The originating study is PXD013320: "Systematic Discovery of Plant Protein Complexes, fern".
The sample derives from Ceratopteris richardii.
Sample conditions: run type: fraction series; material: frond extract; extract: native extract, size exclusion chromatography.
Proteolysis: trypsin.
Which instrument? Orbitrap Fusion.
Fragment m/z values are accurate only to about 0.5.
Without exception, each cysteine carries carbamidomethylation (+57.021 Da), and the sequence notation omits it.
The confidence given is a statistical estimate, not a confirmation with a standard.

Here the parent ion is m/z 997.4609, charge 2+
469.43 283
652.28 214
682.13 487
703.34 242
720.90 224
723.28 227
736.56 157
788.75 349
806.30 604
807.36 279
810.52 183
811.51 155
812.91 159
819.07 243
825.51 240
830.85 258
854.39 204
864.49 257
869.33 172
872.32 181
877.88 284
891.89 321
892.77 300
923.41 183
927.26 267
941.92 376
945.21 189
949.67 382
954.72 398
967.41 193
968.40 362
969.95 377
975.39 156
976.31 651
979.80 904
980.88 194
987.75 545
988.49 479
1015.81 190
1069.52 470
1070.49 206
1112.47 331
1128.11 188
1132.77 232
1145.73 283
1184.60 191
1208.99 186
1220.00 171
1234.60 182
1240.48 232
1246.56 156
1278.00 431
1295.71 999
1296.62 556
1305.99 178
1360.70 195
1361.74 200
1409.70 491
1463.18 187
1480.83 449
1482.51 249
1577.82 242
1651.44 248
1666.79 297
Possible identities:
#1 QQAWANPETGTSASFWGR: 99%
Mods: none; Chemical formula: C88H124N26O28; Calculated monoisotopic mass: 1992.9078 Da; Error: -0.3 ppm; Intensity explained: 26%; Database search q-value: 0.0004; Protein: Unsaturated rhamnogalacturonyl hydrolase (KP509_23G074400, A0A8T2S469); Location: 219-236; Organism: Ceratopteris richardii; Measured neutral mass: 1992.907 Da; Residues the ladder does not order: Q1-A3, P7-E8, G10-T11, S14-R18
Ions assigned: 652.28 -> y5, 723.28 -> y6, 810.52 -> y7, 968.40 -> y9, 1069.52 -> y10, 1295.71 -> y12, 1409.70 -> y13, 1480.83 -> y14, 1666.79 -> y15, 1184.60 -> b11, 988.49 -> prec-H2O²⁺, 1070.49 -> y10 13C, 1296.62 -> y12 13C